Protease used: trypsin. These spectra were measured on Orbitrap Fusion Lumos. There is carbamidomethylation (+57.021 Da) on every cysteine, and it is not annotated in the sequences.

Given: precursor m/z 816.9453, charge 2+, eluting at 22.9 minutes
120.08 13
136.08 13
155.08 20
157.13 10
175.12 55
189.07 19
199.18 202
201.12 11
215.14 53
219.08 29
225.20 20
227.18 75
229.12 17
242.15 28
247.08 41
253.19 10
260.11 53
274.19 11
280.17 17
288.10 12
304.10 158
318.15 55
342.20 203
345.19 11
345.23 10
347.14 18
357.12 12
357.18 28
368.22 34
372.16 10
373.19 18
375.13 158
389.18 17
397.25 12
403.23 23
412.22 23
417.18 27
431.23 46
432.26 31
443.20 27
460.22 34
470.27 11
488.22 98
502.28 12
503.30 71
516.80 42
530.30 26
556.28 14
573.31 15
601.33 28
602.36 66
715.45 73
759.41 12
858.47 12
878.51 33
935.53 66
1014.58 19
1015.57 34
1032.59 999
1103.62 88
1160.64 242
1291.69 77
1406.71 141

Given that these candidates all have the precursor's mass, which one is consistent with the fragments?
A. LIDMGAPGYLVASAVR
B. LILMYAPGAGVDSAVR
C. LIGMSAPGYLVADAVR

Answer: A, LIDMGAPGYLVASAVR. In terms of matched b and y ions, the counts are 17 for A, 6 for B and 7 for C.

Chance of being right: 99%
Assigned peaks: imm. Y (136.08), int. PG (155.08), y1 (175.12), int. MG (189.07), a2 (199.18), int. ID-CO (201.12), int. DM-CO (219.08), b2 (227.18), int. ID (229.12), int. DM (247.08), int. MGA (260.11), y2 (274.19), int. DMG (304.10), int. PGY (318.15), b3 (342.20), y3 (345.23), int. DMGA (375.13), int. APGY (389.18), int. IDMG (417.18), int. PGYL (431.23), y4 (432.26), y5 (503.30), y10++ (516.80), int. PGYLV (530.30), y6 (602.36), y7 (715.45), y8 (878.51), y9 (935.53), y10-H2O (1014.58), y10-NH3 (1015.57), y10 (1032.59), y11 (1103.62), y12 (1160.64), y13 (1291.69), y14 (1406.71)